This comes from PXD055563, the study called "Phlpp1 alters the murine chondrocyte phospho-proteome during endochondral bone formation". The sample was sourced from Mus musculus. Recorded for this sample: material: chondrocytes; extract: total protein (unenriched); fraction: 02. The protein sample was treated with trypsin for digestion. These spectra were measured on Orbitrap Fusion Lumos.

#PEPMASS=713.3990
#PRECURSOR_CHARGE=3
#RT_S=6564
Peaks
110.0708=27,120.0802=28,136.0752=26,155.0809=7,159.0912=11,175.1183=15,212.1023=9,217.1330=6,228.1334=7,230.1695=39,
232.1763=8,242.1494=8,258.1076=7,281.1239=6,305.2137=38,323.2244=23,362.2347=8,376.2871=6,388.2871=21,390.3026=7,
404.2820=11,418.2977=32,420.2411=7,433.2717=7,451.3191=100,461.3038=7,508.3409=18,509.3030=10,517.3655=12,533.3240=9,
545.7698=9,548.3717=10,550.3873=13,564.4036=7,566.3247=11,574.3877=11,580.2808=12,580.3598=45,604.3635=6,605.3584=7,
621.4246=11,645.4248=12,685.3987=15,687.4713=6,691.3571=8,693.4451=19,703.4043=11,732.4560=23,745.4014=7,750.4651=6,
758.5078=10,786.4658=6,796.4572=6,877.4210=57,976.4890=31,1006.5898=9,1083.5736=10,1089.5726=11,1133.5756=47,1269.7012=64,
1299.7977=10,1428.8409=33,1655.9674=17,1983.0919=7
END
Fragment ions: 305.2137: intact tag, 433.2717: b1, 451.3191: y1, 580.3598: y2, 691.3571: b3, 693.4451: y3, 877.4210: b5, 976.4890: b6, 1089.5726: b7
Best hit: (+304.21)-QEEADVIQEVLEK(+304.21) (0.99)
Molecular formula: C81[13C]14H158N18[15N]4O32; Calculated monoisotopic mass: 2137.1764 Da; Precursor mass error: -0.6 ppm; Explained intensity: 29%; Measured neutral mass: 2137.175 Da